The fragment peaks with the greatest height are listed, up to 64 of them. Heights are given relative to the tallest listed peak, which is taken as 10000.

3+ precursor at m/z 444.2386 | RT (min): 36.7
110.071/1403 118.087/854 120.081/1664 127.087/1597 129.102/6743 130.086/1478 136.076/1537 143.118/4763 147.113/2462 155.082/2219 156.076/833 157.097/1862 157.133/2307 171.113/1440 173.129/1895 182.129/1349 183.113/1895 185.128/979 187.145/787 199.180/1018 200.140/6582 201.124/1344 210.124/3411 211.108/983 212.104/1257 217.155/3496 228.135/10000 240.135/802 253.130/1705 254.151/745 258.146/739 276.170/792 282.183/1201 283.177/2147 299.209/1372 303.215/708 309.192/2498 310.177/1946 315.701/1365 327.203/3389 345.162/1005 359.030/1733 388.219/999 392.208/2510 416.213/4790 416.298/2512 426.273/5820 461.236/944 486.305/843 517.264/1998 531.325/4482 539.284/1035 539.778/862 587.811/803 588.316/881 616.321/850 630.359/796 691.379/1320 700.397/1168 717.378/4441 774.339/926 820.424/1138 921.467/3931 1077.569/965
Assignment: VGPGVTEFKPGDK 99%
Modifications: none; Molecular formula: C60H95N15O19; Calculated monoisotopic mass: 1329.6929 Da; From protein: Alcohol dehydrogenase 8b isoform X1 (adh8b, A0AC58H0Q9); Observed mass: 1329.694 Da
Fragment ions:
imm(F): 120.081
a2: 129.102
y1-17: 130.086
y1: 147.113
b2: 157.097
int(GPG): 212.104
int(GVT-18): 240.135
b3: 254.151
int(GVT): 258.146
int(KPG): 283.177
y11(3+): 392.208
y4: 416.213
y8(2+): 461.236
y10(2+): 539.284
y11(2+): 587.811
y11(2+) 13C: 588.316
y12(2+): 616.321
y6: 691.379
y7: 820.424
y8: 921.467
y10: 1077.569

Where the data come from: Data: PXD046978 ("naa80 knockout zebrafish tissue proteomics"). Species sampled: Danio rerio. Zebrafish carrying CRISPR knockout alleles of naa80, the actin N-terminal acetyltransferase, were used to test whether Naa80 acetylates actins in vivo. Skeletal muscle, heart and gut from wild-type, heterozygous and homozygous (two allele) adult fish were analysed by shotgun proteomics to read actin N-terminal acetylation status. Experimental condition: material: gut; genotype: wild type. The sample was digested using trypsin. Acquisition details: instrument Orbitrap Exploris 480, fragmentation HCD.